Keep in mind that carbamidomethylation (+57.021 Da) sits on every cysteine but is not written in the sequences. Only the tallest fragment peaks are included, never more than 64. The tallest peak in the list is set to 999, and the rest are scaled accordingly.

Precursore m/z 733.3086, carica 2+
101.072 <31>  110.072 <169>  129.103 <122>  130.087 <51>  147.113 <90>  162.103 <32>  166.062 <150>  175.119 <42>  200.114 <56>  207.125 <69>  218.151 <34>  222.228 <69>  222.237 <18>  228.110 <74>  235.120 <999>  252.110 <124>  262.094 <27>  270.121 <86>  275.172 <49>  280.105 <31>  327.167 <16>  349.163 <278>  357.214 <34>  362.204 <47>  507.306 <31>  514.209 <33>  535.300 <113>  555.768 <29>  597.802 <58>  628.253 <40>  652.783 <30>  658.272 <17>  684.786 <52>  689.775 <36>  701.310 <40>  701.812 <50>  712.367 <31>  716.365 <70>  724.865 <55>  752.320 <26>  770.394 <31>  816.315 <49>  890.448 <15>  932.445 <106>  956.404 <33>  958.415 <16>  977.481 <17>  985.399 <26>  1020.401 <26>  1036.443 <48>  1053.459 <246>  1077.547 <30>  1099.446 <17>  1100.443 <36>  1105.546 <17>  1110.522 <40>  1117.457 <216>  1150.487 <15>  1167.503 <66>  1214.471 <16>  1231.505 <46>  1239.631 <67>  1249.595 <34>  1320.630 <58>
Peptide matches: {"PHNPGFGMGGPM[Oxidation]HN": "99%"}
Modified residues: oxidation on M12 | Intensity explained: 58% | Cleavages seen: 8 of 13 | From protein: Interleukin enhancer-binding factor 3 (ILF3, Q12906) | Measured neutral mass: 1464.603 Da | Residues the ladder does not order: G5-F6, G7-M8, P11-M12, H13-N14
Peak annotations: 110.072 imm(H), 207.125 a2+, 235.120 b2+, 252.110 y2-H2O+, 270.121 y2+, 349.163 b3+, 514.209 y4+, 628.253 y6+, 652.783 y13-CH4SO++, 658.272 b13-H2O++, 684.786 y13++, 701.310 p-CH4SO++, 701.812 p-CH4SO++ isotope, 752.320 y8-CH4SO+, 816.315 y8+, 956.404 y10-CH4SO+, 1020.401 y10+, 1053.459 y11-CH4SO+, 1117.457 y11+, 1167.503 y12-CH4SO+, 1214.471 y12-NH3+, 1231.505 y12+

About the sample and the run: Taxon: Homo sapiens. Conditions of this sample: material: bladder tissue; method: LC-MS/MS, Q Exactive HF. Fragmentation technique: HCD.